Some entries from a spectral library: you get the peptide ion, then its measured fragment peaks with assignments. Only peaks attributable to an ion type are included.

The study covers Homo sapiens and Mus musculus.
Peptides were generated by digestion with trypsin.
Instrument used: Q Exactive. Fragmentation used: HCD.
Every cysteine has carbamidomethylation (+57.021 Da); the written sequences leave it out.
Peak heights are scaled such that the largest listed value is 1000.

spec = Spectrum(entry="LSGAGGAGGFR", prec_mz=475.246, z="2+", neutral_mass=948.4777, peaks=[(86.097, 1000, "immonium L/I"), (112.087, 53, "immonium R-NH3"), (120.081, 260, "immonium F"), (158.093, 37, "y1-NH3"), (173.129, 113, "a2"), (175.119, 309, "y1"), (183.113, 43, "b2-H2O"), (201.123, 87, "b2"), (216.098, 16, "int(SGA)"), (240.135, 66, "b3-H2O"), (258.144, 35, "b3"), (436.229, 39, "y4"), (466.736, 15, "parent-NH3^2"), (564.286, 30, "y6"), (621.311, 102, "y7"), (692.355, 15, "y8"), (749.366, 110, "y9"), (836.396, 93, "y10")])
Certainty: very high, 99%

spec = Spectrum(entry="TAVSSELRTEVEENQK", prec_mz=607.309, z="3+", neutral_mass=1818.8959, peaks=[(129.103, 1000, "y1-H2O"), (130.087, 273, "y1-NH3"), (145.097, 496, "a2"), (147.113, 397, "y1"), (173.093, 536, "b2"), (244.166, 87, "a3"), (258.145, 131, "y2-NH3"), (372.188, 103, "y3-NH3"), (389.214, 153, "y3"), (500.247, 148, "y4-H2O"), (518.262, 95, "y4"), (623.325, 108, "y10^2"), (687.847, 74, "y11^2"), (731.365, 211, "y12^2"), (746.367, 105, "y6"), (766.368, 94, "y13-NH3^2"), (774.880, 639, "y13^2"), (815.411, 75, "y14-H2O^2"), (815.910, 115, "y14-NH3^2"), (824.411, 656, "y14^2"), (859.935, 77, "y15^2")])
Certainty: very high, 99%

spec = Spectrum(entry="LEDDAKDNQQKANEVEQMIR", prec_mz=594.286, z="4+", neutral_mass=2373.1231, peaks=[(175.119, 1000, "y1"), (215.139, 782, "a2"), (225.123, 252, "b2-H2O"), (243.134, 373, "b2"), (288.202, 259, "y2"), (419.241, 159, "y3"), (547.304, 452, "y4"), (655.304, 352, "b6-NH3"), (676.347, 691, "y5"), (711.339, 208, "y18^3"), (754.359, 162, "y19^3"), (775.411, 464, "y6"), (800.363, 187, "b14^2"), (1018.505, 248, "y8"), (1089.537, 250, "y9")])
Certainty: high, 90%